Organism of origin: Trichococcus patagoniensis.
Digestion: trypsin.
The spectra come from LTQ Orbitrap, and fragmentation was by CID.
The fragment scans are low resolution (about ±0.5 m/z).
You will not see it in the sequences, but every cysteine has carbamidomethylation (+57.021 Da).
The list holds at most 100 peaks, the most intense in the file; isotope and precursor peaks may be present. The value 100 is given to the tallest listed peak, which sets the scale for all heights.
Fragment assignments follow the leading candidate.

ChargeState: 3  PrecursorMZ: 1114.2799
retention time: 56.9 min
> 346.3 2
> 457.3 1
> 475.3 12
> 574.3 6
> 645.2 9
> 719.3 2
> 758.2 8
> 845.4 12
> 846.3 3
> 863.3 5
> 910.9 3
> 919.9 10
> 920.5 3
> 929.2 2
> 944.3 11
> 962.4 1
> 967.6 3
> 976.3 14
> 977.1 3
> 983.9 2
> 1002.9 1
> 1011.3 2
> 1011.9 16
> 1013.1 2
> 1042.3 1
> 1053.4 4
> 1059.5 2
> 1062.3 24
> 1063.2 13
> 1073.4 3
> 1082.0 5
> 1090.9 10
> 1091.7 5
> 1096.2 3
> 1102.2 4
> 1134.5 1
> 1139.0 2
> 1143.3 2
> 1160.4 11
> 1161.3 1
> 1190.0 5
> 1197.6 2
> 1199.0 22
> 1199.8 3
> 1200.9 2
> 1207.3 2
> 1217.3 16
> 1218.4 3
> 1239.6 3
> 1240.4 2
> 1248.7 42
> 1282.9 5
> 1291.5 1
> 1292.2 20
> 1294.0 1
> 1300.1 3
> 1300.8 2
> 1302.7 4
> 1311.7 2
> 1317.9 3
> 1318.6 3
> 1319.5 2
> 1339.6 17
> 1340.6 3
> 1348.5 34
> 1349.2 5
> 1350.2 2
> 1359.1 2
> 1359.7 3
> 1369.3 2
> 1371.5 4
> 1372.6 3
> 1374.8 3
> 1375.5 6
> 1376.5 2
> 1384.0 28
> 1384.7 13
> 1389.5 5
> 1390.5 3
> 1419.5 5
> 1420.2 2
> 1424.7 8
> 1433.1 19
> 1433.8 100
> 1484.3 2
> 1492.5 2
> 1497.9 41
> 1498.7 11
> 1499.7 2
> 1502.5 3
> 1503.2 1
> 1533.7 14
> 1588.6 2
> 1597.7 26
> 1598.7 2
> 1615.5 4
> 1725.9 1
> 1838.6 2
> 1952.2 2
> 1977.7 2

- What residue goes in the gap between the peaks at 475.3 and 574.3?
  The spacing of 99.0 matches valine (V), whose residue mass is 99.1.

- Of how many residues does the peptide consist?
  The peptide is 33 residues long.

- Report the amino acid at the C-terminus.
  Lysine, i.e. K.

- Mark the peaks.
  475.3 y4, 574.3 y5, 645.2 y6, 719.3 b7, 758.2 y7, 845.4 y8, 846.3 y8 isotope, 863.3 b17++, 910.9 b18-H2O++, 919.9 b18++, 944.3 y9 or b9, 976.3 b19++, 1011.9 b20++, 1053.4 b21-H2O++, 1062.3 b21++, 1073.4 y10, 1082.0 b22-H2O++, 1090.9 b22++, 1160.4 y11, 1161.3 y11 isotope, 1199.0 y24++ or b24++, 1217.3 y12, 1218.4 y12 isotope, 1239.6 b25-H2O++, 1248.7 b25++, 1282.9 b26-H2O++, 1292.2 b26++, 1311.7 y26++, 1318.6 y13, 1319.5 y13 isotope, 1339.6 b27-H2O++, 1348.5 b27++, 1371.5 y14-H2O, 1384.0 b28++, 1389.5 y14, 1390.5 y14 isotope, 1424.7 b29-H2O++, 1433.8 b29++, 1497.9 b30++, 1502.5 y15, 1533.7 b31++ or y30-H2O++, 1597.7 b32++ or y32-H2O++, 1615.5 y16

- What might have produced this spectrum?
    KGAYVLSPQQGETPVGILIATGSEVSLAVEAQK: 0.99